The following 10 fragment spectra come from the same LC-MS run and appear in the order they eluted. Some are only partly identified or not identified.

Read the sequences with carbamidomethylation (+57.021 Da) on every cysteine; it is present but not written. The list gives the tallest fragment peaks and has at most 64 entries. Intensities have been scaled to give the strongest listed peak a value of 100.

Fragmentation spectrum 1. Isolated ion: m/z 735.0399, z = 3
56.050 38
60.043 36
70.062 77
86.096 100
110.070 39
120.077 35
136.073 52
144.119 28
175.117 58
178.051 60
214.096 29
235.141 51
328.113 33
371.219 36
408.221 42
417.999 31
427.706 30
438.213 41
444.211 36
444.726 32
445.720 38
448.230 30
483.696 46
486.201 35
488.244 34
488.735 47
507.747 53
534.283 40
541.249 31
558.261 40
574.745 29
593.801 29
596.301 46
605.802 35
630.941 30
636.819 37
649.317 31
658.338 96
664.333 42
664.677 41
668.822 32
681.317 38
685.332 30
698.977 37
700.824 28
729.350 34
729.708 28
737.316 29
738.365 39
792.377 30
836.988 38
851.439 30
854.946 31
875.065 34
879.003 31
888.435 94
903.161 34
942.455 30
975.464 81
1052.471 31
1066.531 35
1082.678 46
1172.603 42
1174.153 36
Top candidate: GPSREPQVYTLSPSAEELSR - 0.90
Modified residues: none
Chemical formula: C94H151N27O34
Calculated mass: 2202.0917 Da
Precursor mass error: +2.8 ppm
Precursor neutral mass: 2202.098 Da
Labelled peaks: 175.12 -> y(1) | 888.44 -> y(8) | 444.73 -> y(8)^2 | 975.46 -> y(9) | 488.24 -> y(9)^2 | 851.44 -> b(8) | 507.75 -> b(9)^2 | 658.34 -> b(12)^2 | 729.35 -> precursor-NH3^3 | 60.04 -> Imm-S | 70.06 -> Imm-P | 86.10 -> Imm-L/I | 136.07 -> Imm-Y

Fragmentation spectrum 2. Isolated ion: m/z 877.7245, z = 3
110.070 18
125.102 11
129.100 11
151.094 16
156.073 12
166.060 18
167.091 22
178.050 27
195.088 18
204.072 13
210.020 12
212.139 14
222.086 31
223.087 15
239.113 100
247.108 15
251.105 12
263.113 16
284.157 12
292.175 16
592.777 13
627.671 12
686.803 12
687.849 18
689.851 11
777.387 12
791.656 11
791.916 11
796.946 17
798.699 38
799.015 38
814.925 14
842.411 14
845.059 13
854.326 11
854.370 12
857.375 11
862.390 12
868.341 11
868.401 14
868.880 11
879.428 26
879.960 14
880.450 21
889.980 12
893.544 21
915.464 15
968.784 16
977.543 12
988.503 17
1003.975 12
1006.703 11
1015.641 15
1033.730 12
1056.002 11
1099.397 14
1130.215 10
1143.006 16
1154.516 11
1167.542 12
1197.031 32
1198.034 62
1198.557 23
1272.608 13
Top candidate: THPGGPGSDLAGFFHPDGPEYSSSSK - 0.60
Precursor neutral mass: 2630.152 Da
Labelled peaks: 1197.03 -> y(24)^2 | 239.11 -> b(2) | 110.07 -> Imm-H

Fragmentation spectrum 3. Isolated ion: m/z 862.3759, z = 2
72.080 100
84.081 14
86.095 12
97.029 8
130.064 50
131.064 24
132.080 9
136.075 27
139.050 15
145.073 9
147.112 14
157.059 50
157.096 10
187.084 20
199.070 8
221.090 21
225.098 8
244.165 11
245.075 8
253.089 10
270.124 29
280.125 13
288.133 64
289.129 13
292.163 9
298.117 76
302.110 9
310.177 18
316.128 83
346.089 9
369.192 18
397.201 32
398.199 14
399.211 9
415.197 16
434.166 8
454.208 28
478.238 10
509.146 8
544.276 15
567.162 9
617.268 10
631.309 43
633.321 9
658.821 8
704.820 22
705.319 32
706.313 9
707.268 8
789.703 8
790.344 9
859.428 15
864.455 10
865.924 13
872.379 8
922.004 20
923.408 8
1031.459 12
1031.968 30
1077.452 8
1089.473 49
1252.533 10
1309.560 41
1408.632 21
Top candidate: EWVGYDDDISFSYK - 0.99
Modified residues: none
Chemical formula: C80H106N16O27
Calculated mass: 1722.7413 Da
Precursor mass error: -2.4 ppm
Precursor neutral mass: 1722.737 Da
Labelled peaks: 147.11 -> y(1) | 310.18 -> y(2) | 397.20 -> y(3) | 544.28 -> y(4) | 631.31 -> y(5) | 859.43 -> y(7) | 1089.47 -> y(9) | 1252.53 -> y(10) | 1309.56 -> y(11) | 1408.63 -> y(12) | 704.82 -> y(12)^2 | 316.13 -> b(2) | 415.20 -> b(3) | 292.16 -> y(2)-H2O | 298.12 -> b(2)-H2O | 454.21 -> b(4)-H2O | 617.27 -> b(5)-H2O | 288.13 -> a(2) | 157.10 -> int VG | 221.09 -> int GY | 346.09 -> int DDD | 72.08 -> Imm-V | 84.08 -> Imm-K-NH3 | 86.10 -> Imm-L/I | 136.08 -> Imm-Y | 705.32 -> y(12)^2 isotope

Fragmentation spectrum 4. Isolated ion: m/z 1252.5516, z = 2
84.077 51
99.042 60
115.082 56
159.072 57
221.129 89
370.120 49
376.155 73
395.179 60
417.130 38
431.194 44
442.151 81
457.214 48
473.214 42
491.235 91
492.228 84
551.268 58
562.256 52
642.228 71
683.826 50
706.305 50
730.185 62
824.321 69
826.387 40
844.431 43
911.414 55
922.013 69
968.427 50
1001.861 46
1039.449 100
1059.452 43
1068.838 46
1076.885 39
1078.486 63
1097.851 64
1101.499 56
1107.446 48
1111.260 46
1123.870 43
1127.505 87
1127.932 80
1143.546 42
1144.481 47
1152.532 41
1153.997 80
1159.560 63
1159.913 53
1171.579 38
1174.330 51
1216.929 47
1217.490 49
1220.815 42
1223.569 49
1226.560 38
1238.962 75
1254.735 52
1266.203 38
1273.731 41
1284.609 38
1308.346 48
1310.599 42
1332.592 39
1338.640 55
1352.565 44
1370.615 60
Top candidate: VYDYYETAEFAIAEYNAPCSK - 0.90
Modified residues: only the fixed ones
Chemical formula: C114H158N24O38S
Calculated mass: 2503.0890 Da
Precursor mass error: -0.1 ppm
Precursor neutral mass: 2503.089 Da
Labelled peaks: 491.24 -> y(4) | 562.26 -> y(5) | 968.43 -> y(8) | 1039.45 -> y(9) | 1152.53 -> y(10) | 1223.57 -> y(11) | 1370.62 -> y(12) | 1352.57 -> b(11) | 473.21 -> y(4)-H2O

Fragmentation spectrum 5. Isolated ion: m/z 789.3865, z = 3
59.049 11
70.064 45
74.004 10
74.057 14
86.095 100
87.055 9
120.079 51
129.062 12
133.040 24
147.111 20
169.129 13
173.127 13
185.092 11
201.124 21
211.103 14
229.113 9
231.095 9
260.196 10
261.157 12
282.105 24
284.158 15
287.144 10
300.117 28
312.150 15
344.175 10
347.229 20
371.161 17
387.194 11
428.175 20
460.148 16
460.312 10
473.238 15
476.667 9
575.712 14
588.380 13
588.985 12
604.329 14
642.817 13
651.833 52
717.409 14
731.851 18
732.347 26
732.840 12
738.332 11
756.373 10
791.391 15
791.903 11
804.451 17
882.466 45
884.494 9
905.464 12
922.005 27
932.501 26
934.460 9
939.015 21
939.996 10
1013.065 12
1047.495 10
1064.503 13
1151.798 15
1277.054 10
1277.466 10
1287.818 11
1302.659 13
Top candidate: EVTFNSLLCPSDAGASEQLSLK - 0.99
Modified residues: only the fixed ones
Chemical formula: C101H164N26O37S
Calculated mass: 2365.1471 Da
Precursor mass error: -4.0 ppm
Precursor neutral mass: 2365.138 Da
Labelled peaks: 147.11 -> y(1) | 260.20 -> y(2) | 347.23 -> y(3) | 460.31 -> y(4) | 588.38 -> y(5) | 717.41 -> y(6) | 804.45 -> y(7) | 932.50 -> y(9) | 1302.66 -> y(13) | 651.83 -> y(13)^2 | 731.85 -> y(14)^2 | 791.39 -> b(7) | 1064.50 -> b(9) | 642.82 -> y(13)-H2O^2 | 312.15 -> b(3)-H2O | 1047.50 -> b(9)-NH3 | 201.12 -> a(2) | 185.09 -> int PS | 300.12 -> int PSD | 428.18 -> int PSDAG | 460.15 -> int CPSD | 70.06 -> Imm-P | 86.10 -> Imm-L/I | 87.06 -> Imm-N | 120.08 -> Imm-F | 732.35 -> y(14)^2 isotope

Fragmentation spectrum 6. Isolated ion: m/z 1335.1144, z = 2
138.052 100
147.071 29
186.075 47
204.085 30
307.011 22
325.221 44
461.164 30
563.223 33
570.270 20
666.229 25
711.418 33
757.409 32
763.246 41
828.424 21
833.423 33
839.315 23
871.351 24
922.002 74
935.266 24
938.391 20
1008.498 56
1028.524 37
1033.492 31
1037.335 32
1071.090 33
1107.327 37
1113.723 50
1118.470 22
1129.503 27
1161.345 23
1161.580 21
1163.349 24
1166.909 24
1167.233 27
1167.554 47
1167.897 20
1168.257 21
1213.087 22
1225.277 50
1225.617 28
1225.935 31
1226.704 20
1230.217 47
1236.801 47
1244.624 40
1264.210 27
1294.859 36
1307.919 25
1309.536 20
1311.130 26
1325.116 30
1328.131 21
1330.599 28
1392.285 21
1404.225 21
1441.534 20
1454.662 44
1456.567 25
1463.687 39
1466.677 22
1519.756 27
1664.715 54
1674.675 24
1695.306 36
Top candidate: [+42.0106]-M[+15.9949]EAATEFVVESPDVVYSPEAIEAK - 0.45 or M[+15.9949]EAATEFVVESPDVVYSPEAIEAK[+42.0106] - 0.15 or RSRSNISGWWSSDDNLDGEGGAFR - 0.10
Precursor neutral mass: 2668.214 Da
Labelled peaks for the leading candidate: 757.41 -> y(7) | 461.16 -> b(4) | 1167.55 -> y(22)-NH3^2

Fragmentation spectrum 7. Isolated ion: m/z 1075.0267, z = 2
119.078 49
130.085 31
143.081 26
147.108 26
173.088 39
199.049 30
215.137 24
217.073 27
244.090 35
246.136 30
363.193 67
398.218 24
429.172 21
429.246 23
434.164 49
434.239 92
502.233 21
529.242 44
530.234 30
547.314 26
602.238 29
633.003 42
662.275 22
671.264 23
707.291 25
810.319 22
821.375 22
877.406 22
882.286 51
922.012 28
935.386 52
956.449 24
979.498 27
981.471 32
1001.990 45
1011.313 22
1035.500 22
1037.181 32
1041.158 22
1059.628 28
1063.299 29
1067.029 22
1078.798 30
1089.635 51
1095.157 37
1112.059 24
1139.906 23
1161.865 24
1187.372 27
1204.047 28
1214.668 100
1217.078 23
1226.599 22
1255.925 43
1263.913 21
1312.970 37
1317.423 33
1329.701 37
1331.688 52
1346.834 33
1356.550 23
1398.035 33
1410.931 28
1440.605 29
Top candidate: TATCWSLDPELTNILATSR - 0.90
Modified residues: only the fixed ones
Chemical formula: C92H149N25O32S
Calculated mass: 2148.0521 Da
Precursor mass error: -6.2 ppm
Precursor neutral mass: 2148.039 Da
Labelled peaks: 363.19 -> y(3) | 434.24 -> y(4) | 547.31 -> y(5) | 1214.67 -> y(11) | 1329.70 -> y(12) | 173.09 -> b(2) | 434.16 -> b(4) | 707.29 -> b(6) | 935.39 -> b(8) | 602.24 -> b(5)-H2O

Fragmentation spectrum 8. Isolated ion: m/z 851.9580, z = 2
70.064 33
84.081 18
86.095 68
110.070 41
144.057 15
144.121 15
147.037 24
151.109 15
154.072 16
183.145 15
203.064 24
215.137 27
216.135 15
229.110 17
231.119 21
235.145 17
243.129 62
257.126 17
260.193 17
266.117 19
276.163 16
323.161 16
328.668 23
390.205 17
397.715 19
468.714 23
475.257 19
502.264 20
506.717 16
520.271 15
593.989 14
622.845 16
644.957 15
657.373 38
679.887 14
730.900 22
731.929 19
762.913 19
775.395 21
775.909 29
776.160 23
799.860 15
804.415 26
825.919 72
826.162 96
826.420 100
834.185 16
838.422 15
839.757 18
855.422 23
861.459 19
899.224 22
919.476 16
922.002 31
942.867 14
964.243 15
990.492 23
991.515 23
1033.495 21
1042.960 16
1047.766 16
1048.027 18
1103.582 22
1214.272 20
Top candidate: IEFPILADSSELQLK - 0.90
Modified residues: none
Chemical formula: C78H127N17O25
Calculated mass: 1701.9189 Da
Precursor mass error: -10.2 ppm
Precursor neutral mass: 1701.901 Da
Labelled peaks: 260.19 -> y(2) | 919.48 -> y(8) | 990.49 -> y(9) | 1103.58 -> y(10) | 657.37 -> y(12)^2 | 730.90 -> y(13)^2 | 243.13 -> b(2) | 390.21 -> b(3) | 215.14 -> a(2) | 70.06 -> Imm-P | 84.08 -> Imm-K-NH3 | 86.10 -> Imm-L/I

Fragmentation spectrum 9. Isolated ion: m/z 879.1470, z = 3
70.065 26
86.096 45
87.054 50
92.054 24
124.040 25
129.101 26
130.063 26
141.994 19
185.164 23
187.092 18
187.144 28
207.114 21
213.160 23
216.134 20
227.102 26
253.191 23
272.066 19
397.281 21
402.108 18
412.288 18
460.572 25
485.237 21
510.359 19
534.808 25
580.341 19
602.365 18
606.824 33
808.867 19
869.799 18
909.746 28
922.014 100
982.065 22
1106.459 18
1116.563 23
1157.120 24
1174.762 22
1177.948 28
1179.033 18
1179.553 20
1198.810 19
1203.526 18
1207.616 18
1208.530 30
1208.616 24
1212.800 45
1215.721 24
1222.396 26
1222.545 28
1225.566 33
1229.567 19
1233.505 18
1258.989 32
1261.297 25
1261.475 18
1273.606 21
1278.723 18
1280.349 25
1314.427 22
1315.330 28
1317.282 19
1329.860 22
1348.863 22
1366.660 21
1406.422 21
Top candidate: SKDDQVTVIGAGVTLHEALAAADLLK - 0.60
Precursor neutral mass: 2634.419 Da
Labelled peaks: 187.14 -> y(3)^2 | 982.07 -> y(20)^2 | 216.13 -> b(2) | 129.10 -> y(1)-H2O | 86.10 -> Imm-L/I

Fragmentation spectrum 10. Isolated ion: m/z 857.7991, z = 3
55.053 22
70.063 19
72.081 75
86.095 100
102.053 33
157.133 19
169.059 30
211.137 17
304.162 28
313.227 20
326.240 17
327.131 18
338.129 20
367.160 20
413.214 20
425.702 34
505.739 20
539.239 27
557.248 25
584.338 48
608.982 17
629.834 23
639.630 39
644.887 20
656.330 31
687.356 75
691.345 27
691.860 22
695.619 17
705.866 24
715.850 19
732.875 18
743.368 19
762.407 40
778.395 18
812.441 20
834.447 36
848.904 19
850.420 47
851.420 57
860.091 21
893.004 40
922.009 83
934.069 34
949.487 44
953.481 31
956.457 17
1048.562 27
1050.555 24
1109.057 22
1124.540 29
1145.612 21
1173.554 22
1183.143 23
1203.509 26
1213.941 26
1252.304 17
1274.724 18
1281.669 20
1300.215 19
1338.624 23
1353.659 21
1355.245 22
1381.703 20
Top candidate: VNVEETGGQAVGRLLVVYPWTQR - 0.85
Modified residues: none
Chemical formula: C115H183N33O34
Calculated mass: 2570.3605 Da
Precursor mass error: +5.8 ppm
Species: Sus scrofa
Precursor neutral mass: 2570.375 Da
Labelled peaks: 687.36 -> y(5) | 850.42 -> y(6) | 949.49 -> y(7) | 1048.56 -> y(8) | 1274.72 -> y(10) | 922.01 -> y(16)^2 | 705.87 -> b(14)^2 | 762.41 -> b(15)^2 | 70.06 -> Imm-P | 72.08 -> Imm-V | 86.10 -> Imm-L/I | 102.05 -> Imm-E

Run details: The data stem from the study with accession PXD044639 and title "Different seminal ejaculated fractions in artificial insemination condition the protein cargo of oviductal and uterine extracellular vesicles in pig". The material is from Sus scrofa domesticus. Recorded for this sample: strain: Large White x Landrace crossbred sows; time: day 6 after onset of estrus or insemination; method: Agilent 6550 Q-TOF, reversed-phase C18, positive ESI, auto MS/MS. Cleavage enzyme: trypsin. Fragmentation technique: CID.